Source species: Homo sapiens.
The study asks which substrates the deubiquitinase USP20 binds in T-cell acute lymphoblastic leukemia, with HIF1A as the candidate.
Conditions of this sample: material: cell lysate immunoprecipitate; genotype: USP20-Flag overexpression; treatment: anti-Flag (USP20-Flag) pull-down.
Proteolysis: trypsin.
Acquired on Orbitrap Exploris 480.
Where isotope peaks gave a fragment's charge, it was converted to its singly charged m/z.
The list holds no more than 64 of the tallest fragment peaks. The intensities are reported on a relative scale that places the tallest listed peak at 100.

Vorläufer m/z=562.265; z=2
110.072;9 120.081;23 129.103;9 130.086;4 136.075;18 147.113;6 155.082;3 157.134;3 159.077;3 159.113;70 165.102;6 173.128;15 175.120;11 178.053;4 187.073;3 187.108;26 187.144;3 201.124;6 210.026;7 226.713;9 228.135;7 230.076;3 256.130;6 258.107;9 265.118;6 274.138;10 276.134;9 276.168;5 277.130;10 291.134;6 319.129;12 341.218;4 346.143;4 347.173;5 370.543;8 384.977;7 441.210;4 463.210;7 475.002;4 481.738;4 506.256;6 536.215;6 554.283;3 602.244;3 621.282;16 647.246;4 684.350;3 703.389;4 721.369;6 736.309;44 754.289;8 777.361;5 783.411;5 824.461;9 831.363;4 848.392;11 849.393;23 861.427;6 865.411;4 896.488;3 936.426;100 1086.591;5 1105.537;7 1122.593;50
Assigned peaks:
m/z 120.081: Imm-F
m/z 129.103: y_1-18
m/z 130.086: y_1-17
m/z 147.113: y_1
m/z 276.134: b_2
m/z 347.173: b_3
m/z 536.215: y_4
m/z 647.246: y_5-17
m/z 777.361: y_6
m/z 831.363: y_7-17
m/z 848.392: y_7
Call: FQALQDNC(cam)K (prob. 0.90)
Mods: carbamidomethylation on C8
Chemical formula: C47H74N14O16S
Share of listed intensity explained: 12%
Source protein: Activating signal cointegrator 1 complex subunit 3 (ASCC3, Q8N3C0)
Organism: Homo sapiens
Neutral mass: 1122.515 Da
Order taken from the database: F1-Q2, L4-Q5, D6-C8